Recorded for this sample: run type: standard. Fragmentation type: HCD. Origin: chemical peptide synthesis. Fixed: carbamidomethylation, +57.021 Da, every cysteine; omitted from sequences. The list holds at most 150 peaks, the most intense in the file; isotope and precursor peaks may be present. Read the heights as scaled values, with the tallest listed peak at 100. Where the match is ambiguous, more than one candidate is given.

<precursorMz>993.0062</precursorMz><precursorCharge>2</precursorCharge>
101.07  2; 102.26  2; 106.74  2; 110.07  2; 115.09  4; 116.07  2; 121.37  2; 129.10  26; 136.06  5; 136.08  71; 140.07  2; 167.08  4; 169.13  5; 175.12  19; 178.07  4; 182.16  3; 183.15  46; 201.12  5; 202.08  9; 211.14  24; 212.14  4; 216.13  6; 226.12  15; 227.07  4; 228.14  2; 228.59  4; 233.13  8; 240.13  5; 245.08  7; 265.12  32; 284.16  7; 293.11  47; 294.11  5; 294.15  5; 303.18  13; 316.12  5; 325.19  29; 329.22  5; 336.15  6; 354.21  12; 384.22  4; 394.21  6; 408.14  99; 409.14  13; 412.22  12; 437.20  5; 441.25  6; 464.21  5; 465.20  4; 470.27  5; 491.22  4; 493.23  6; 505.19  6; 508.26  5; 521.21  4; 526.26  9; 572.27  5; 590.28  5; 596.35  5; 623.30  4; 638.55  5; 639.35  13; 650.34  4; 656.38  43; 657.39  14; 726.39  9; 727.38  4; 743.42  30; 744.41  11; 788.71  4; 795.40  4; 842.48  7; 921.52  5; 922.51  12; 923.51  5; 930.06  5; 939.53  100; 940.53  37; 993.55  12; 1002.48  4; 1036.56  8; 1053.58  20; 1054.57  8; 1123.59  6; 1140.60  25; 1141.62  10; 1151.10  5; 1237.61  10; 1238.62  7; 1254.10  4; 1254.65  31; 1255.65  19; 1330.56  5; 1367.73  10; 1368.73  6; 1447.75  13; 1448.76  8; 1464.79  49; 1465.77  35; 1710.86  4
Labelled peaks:
175.12 → y(1)
303.18 → y(2)
656.38 → y(5)
743.42 → y(6)
842.48 → y(7)
939.53 → y(8)
470.27 → y(8)(2+)
1053.58 → y(9)
1140.60 → y(10)
1254.65 → y(11)
1367.73 → y(12)
1464.79 → y(13)
293.11 → b(2)
408.14 → b(3)
639.35 → y(5)-17
726.39 → y(6)-17
921.52 → y(8)-18
922.51 → y(8)-17
1036.56 → y(9)-17
1123.59 → y(10)-17
1237.61 → y(11)-17
1447.75 → y(13)-17
265.12 → a(2)
183.15 → int. LP-28
202.08 → int. NS
211.14 → int. LP
226.12 → int. PQ
227.07 → int. ED-18
245.08 → int. ED
284.16 → int. PVS
316.12 → int. NSN
325.19 → int. PIN
354.21 → int. PQK
412.22 → int. PINS
441.25 → int. SPQK
526.26 → int. PINSN
101.07 → immonium Q
136.08 → immonium Y
294.11 → b(2) 13C
409.14 → b(3) 13C
657.39 → y(5) 13C
940.53 → y(8) 13C
1054.57 → y(9) 13C
1238.62 → y(11)-17 13C
1255.65 → y(11) 13C
1368.73 → y(12) 13C
1448.76 → y(13)-17 13C
Ranking:
1. YEDLPINSNPVSPQKQR - 0.99
Formula: C86H137N25O29
Precursor error: -1.8 ppm
Share of listed intensity explained: 76%
Bond coverage: 13 of 16
Observed mass: 1983.998 Da
Order taken from the database: Y1-E2, P13-K15